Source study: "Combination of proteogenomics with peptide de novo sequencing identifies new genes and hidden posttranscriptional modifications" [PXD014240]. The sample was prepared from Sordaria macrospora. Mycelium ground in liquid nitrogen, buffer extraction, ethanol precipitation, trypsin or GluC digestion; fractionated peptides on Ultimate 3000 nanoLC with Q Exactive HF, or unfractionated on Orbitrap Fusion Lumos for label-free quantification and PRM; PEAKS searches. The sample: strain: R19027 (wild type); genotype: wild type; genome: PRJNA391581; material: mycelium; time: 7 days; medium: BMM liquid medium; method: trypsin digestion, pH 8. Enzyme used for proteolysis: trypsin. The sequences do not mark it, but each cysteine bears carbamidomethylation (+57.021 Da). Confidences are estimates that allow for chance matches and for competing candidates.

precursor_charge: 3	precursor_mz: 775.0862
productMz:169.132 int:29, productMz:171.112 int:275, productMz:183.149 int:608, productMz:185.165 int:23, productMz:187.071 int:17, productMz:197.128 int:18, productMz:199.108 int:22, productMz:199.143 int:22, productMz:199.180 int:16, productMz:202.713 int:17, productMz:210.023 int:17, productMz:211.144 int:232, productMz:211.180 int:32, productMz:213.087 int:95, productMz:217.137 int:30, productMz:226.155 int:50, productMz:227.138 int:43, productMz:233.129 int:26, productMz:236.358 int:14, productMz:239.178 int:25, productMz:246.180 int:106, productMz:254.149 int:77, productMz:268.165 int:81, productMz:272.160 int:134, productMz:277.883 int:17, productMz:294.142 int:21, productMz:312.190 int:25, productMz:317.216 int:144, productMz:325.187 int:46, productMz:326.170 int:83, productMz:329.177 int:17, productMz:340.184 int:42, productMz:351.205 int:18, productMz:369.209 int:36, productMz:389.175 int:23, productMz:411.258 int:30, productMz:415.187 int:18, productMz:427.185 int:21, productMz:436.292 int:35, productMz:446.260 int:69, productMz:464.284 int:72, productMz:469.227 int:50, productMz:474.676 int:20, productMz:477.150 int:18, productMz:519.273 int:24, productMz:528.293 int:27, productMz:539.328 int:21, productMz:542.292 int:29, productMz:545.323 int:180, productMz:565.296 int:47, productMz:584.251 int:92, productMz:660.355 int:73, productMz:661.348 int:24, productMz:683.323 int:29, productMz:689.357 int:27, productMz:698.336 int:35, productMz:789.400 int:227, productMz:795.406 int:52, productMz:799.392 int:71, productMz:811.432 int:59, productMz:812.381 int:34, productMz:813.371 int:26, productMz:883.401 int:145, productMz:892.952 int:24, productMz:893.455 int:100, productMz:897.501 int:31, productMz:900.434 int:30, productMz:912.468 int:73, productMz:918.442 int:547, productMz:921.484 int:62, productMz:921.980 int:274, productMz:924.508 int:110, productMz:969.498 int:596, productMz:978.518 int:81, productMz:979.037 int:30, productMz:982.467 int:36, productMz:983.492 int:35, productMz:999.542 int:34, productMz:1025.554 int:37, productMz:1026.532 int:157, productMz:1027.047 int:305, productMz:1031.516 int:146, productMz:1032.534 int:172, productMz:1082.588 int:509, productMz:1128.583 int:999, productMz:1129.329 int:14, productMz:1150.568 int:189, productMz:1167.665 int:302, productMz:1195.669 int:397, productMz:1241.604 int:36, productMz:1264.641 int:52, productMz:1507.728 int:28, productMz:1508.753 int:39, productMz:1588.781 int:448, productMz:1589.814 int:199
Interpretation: GITPLGPVPDILPLEEDVEAVK with a sodium ion in place of a proton (+21.982 Da) (unlocalised) [0.90]
Protein: Glutathione S-transferase omega-like 2 (SMACR_01776, A0A8S9A670)
Protein positions: 398-419
Taxon: Sordaria macrospora
Observed mass: 2322.237 Da
Identified fragments: 246.180: y2, 317.216: y3, 446.260: y4, 545.323: y5, 660.355: y6, 789.400: y7, 918.442: y8, 1031.516: y9, 1128.583: y10, 1588.781: y14, 892.952: y16++, 921.484: y17++, 1026.532: y19++, 171.112: b2, 272.160: b3, 369.209: b4, 539.328: b6, 969.498: b10, 1082.588: b11, 1195.669: b12, 528.293: y5-NH3, 900.434: y8-H2O, 912.468: y17-H2O++, 254.149: b3-H2O, 351.205: b4-H2O, 464.284: b5-H2O, 1167.665: a12, 169.132: internal-PV-CO, 183.149: internal-PL-CO, 197.128: internal-PV, 199.108: internal-TP, 211.144: internal-PL, 268.165: internal-PLG, 312.190: internal-ITP, 340.184: internal-PLE, 469.227: internal-PLEE, 584.251: internal-PLEED, 683.323: internal-PLEEDV